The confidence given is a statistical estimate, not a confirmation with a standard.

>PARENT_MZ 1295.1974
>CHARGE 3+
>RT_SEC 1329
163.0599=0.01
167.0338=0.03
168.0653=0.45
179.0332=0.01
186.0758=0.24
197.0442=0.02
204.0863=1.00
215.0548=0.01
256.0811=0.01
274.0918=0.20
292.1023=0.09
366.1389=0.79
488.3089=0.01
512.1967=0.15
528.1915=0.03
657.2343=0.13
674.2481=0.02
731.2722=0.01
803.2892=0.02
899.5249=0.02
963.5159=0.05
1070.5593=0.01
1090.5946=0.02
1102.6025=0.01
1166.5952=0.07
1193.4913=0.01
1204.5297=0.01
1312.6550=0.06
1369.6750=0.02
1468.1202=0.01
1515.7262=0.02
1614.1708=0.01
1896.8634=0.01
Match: unassigned
Measured neutral mass: 3882.570 Da

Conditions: The peptides come from proteins digested with trypsin. Peptides were fragmented with HCD.